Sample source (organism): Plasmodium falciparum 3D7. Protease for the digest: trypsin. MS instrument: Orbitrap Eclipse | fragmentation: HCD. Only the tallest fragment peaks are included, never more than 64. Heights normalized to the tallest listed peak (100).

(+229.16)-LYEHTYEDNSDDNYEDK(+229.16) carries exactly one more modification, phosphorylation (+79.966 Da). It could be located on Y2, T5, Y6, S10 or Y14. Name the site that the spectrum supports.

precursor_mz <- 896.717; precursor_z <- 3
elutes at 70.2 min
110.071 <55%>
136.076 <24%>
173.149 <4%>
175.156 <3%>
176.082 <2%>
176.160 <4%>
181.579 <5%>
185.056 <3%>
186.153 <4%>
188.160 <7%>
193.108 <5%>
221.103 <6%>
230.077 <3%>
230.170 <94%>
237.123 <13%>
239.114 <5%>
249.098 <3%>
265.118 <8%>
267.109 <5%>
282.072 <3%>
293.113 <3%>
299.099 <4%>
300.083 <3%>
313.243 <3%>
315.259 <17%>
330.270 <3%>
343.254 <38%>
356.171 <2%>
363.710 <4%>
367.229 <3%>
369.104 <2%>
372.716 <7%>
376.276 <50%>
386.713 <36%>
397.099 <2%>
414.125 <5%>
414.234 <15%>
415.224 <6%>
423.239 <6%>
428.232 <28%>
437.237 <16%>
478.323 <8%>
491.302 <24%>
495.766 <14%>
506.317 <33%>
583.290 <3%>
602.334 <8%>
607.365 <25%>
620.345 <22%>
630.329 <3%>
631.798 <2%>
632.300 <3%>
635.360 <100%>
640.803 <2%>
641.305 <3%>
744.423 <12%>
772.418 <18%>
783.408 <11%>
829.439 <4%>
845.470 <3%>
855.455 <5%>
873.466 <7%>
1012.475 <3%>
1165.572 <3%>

It is S10, and not Y6, that fits b7++ at 583.290, b8++ at 640.803 and b7 at 1165.572. y4 at 783.408 and y6 at 1012.475 will fit S10 but will not fit Y14. Placement on S10 fits b5++ at 437.237, b7++ at 583.290 and b5 at 873.466; placement on T5 does not. The modification is assigned to S10: (+229.16)-LYEHTYEDNS(+79.97)DDNYEDK(+229.16).

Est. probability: 0.98
Assignments:
376.276  y1 +K(+229.16)
491.302  y2 +D
620.345  y3 +E
783.408  y4 +Y
1012.475  y6 +DN
343.254  b1 +(+229.16)-L
506.317  b2 +Y
635.360  b3 +E
772.418  b4 +H
386.713  b4++
873.466  b5 +T
437.237  b5++
1165.572  b7 +YE
583.290  b7++
640.803  b8++ +D
602.334  y3-H2O
855.455  b5-H2O
428.232  b5-H2O++
631.798  b8-H2O++
315.259  a1
478.323  a2
607.365  a3
744.423  a4
845.470  a5
221.103  internal HT-H2O
230.077  internal DN
237.123  internal TY-CO
239.114  internal HT
249.098  internal EH-H2O
265.118  internal TY
267.109  internal EH
293.113  internal YE
110.071  immonium H
136.076  immonium Y
230.170  tag ion
632.300  b8-H2O++ isotope
641.305  b8++ isotope